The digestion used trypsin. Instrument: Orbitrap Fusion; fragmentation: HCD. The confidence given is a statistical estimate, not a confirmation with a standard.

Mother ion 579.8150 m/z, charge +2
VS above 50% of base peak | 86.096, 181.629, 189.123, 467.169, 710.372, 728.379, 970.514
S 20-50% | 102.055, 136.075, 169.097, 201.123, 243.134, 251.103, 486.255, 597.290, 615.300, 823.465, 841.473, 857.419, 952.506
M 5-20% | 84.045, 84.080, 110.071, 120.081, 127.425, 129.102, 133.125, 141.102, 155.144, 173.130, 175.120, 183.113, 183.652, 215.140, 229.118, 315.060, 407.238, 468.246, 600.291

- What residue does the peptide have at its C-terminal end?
  A = alanine.

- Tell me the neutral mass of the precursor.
  M = (m/z − 1.00728) × 2 = 1157.615 Da.

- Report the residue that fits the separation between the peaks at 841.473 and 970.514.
  The spacing comes out at 129.041. That corresponds to glutamate (E), residue mass 129.043.

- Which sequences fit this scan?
  #1 ELKDEILEVA (very strong)

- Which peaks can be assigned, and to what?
  189.123 is y2 +VA | 243.134 is b2 +EL | 486.255 is b4 +KD | 615.300 is b5 +E | 728.379 is b6 +I | 841.473 is b7 +L | 970.514 is b8 +E | 468.246 is b4-H2O | 597.290 is b5-H2O | 710.372 is b6-H2O | 823.465 is b7-H2O | 952.506 is b8-H2O | 102.055 is a1 | 215.140 is a2 | 201.123 is int(EV-CO) | 229.118 is int(EV) | 84.045 is E-H2O immonium | 84.080 is K-NH3 immonium | 86.096 is L/I immonium

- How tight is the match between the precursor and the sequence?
  Using the theoretical m/z of 579.8163, one obtains an error of -2.2 ppm.